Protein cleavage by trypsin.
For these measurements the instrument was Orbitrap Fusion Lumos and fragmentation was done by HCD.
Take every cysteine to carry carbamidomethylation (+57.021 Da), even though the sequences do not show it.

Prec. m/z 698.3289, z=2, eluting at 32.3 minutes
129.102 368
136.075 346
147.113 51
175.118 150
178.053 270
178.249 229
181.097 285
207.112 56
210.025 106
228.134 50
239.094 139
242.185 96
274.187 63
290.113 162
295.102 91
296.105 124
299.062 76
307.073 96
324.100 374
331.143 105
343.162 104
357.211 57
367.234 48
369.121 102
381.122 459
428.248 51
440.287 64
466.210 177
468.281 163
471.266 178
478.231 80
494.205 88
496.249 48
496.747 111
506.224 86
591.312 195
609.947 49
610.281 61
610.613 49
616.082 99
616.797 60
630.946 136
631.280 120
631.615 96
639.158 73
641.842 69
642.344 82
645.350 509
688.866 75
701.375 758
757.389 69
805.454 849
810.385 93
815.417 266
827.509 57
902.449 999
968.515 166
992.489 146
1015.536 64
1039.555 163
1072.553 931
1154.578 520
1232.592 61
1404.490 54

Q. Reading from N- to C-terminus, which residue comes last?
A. Arginine, symbol R.

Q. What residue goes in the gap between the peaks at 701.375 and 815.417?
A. The distance between the peaks is 114.042, which fits the residue mass of asparagine (N), 114.043.

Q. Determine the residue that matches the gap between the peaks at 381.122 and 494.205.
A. The observed gap, 113.083, agrees with the residue mass of leucine or isoleucine (L/I), 113.084.

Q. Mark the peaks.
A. {"175.118": "y1 +R", "274.187": "y2 +V", "701.375": "y6", "815.417": "y7 +N", "902.449": "y8 +S", "1015.536": "y9 +I", "1072.553": "y10 +G", "1232.592": "y11 +C", "616.797": "y11++", "324.100": "b2 +YC", "381.122": "b3 +G", "494.205": "b4 +I", "296.105": "a2", "466.210": "a4", "331.143": "int CGI", "136.075": "imm(Y)"}

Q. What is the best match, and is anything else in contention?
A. YCGISNPACVVR - 99%